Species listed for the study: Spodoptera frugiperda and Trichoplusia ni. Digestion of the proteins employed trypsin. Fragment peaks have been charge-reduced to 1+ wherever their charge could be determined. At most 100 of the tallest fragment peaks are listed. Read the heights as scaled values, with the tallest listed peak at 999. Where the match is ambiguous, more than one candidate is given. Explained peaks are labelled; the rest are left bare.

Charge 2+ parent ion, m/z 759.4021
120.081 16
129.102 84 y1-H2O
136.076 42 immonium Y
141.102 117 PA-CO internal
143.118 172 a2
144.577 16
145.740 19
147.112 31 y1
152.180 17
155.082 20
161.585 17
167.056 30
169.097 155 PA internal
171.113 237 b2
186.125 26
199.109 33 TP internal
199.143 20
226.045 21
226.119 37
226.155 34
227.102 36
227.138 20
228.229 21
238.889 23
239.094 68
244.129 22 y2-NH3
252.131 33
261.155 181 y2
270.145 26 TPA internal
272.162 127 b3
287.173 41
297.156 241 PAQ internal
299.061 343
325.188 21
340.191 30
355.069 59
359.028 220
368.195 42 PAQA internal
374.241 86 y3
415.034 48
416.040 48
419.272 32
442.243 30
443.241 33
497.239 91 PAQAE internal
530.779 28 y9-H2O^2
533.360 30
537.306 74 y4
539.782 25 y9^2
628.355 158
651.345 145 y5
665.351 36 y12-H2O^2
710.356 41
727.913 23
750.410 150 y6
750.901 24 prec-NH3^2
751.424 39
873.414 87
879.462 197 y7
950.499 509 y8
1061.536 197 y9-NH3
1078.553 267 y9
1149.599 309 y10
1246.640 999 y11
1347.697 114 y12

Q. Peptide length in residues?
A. Its length is 14 residues.

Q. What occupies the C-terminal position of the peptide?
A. The residue is lysine (K).

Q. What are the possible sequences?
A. GLTPAQAEVNYLNK
P(correct): 0.99

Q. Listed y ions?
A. y1, y2, y3, y4, y5, y6, y7, y8, y9, y10, y11 and y12.

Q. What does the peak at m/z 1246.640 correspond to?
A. The peak at m/z 1246.640 is the ion y11, which here means the last 11 residues (PAQAEVNYLNK), charge 1+.

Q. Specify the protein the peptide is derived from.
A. Moesin/ezrin/radixin homolog 1 (SFRICE_038992, A0A2H1X3H5, Spodoptera frugiperda), residues 205 to 218 (shared; other genes: 2).

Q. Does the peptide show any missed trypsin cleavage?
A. Missed cleavages: none.